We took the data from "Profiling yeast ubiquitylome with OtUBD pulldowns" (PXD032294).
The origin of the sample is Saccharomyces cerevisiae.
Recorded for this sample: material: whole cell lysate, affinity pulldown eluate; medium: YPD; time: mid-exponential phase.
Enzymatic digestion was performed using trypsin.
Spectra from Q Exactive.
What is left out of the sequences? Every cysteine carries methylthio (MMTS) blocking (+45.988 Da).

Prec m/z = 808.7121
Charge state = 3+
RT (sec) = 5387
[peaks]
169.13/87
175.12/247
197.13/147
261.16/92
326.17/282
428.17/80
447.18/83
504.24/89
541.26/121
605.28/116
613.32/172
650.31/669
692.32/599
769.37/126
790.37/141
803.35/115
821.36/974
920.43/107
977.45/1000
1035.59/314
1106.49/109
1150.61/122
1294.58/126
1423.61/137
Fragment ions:
- 977.45: y9
- 821.36: y7
- 692.32: y6
- 326.17: internal-VEP
- 175.12: y1
- 197.13: internal-PV
- 1423.61: y13
- 1294.58: y12
- 605.28: y5
- 803.35: y7-H2O
- 1106.49: y10
- 920.43: y8
- 504.24: y4
- 169.13: internal-PV-CO
Ranked matches: {"SSTTSLVEPVESTEGVESTEAER": "90%"}
Mods: none
Formula: C98H162N26O45
Calculated mass: 2423.1187 Da
Matched intensity: 68%
From protein: Sterol O-acyltransferase 1 (ARE1, P25628)
Protein positions: 48-70
Species: Saccharomyces cerevisiae